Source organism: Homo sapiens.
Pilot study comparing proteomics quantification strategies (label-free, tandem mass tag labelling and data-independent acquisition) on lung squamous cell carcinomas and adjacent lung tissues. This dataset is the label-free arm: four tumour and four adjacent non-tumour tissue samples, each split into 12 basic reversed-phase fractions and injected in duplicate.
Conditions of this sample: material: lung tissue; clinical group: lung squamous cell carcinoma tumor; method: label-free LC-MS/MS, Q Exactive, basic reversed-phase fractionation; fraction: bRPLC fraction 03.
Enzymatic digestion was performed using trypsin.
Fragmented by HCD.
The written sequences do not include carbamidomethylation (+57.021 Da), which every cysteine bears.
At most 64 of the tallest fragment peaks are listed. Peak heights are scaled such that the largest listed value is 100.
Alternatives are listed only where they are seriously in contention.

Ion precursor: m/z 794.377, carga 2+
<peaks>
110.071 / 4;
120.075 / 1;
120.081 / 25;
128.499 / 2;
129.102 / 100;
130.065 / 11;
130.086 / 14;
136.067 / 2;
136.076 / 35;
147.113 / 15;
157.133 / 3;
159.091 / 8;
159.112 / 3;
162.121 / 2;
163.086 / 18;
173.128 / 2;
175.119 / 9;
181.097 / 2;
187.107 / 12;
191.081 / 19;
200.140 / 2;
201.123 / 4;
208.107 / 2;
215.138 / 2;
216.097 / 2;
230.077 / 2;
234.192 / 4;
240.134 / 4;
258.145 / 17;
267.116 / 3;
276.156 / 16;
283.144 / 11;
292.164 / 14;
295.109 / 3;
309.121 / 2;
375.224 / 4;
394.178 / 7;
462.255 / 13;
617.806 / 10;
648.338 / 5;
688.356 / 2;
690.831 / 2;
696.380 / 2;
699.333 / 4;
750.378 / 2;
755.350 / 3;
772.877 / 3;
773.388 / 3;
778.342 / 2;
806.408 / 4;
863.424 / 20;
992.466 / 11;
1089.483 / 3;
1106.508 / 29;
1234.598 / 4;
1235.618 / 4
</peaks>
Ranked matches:
  (carb)-FYKNEGGTWSVEK (99%)
Elemental formula: C72H102N18O23
Backbone bonds with an ion: 11 of 12
Observed mass: 1586.739 Da
Marked peaks: 147.113 [y1+], 276.156 [y2+], 375.224 [y3+], 462.255 [y4+], 648.338 [y5+], 806.408 [y7+], 863.424 [y8+], 992.466 [y9+], 1106.508 [y10+], 1234.598 [y11+], 617.806 [y11++], 699.333 [y12++], 191.081 [b1+], 129.102 [y1-H2O+], 130.086 [y1-NH3+], 258.145 [y2-H2O+], 1089.483 [y10-NH3+], 690.831 [y12-NH3++], 163.086 [a1+], 159.112 [SV-CO internal], 187.107 [SV internal], 216.097 [GGT internal], 292.164 [YK internal], 120.081 [imm(F)], 136.076 [imm(Y)], 159.091 [imm(W)]